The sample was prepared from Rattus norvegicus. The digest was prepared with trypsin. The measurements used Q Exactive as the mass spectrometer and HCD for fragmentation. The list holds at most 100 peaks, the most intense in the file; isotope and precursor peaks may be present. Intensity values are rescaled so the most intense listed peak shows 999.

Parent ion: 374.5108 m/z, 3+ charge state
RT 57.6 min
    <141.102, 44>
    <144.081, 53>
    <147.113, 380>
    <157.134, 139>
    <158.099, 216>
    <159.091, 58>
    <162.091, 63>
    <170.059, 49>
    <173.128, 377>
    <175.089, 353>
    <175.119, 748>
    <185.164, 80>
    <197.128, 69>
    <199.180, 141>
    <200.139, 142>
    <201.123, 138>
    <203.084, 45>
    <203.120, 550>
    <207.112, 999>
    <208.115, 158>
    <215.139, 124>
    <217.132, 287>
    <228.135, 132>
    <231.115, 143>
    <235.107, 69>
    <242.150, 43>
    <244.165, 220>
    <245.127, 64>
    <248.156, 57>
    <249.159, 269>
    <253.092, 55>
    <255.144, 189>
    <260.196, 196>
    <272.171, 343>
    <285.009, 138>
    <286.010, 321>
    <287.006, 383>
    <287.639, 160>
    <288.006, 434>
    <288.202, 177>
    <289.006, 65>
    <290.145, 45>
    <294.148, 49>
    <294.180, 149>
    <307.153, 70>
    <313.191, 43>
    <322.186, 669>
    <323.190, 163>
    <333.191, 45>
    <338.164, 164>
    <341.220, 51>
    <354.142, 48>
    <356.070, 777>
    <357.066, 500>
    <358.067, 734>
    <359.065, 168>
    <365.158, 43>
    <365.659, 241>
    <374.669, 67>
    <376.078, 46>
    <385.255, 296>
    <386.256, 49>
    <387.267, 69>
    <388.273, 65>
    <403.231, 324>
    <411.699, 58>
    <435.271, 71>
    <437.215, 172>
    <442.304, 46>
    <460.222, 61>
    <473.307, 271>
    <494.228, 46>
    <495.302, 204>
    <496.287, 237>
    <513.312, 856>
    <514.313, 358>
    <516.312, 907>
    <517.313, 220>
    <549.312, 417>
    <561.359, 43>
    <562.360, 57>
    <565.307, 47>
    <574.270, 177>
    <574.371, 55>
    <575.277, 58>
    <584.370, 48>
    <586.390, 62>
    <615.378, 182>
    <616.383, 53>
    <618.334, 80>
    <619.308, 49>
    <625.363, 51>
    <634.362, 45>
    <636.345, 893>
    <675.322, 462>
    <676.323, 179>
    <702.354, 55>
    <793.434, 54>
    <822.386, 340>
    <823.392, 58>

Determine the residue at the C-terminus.
R = arginine.

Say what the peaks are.
mz,ion
175.12,y1+ +R
322.19,y2+ +F
437.22,y3+ +D
574.27,y4+ +H
287.64,y4++
675.32,y5+ +T
338.16,y5++
822.39,y6+ +F
411.70,y6++
460.22,y7++ +P
307.15,y7+++
203.08,b2+ +MA
175.09,a2+
323.19,y2+ isotope
575.28,y4+ isotope
676.32,y5+ isotope
823.39,y6+ isotope

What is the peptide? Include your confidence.
MAPFTHDFR (confident, 99%)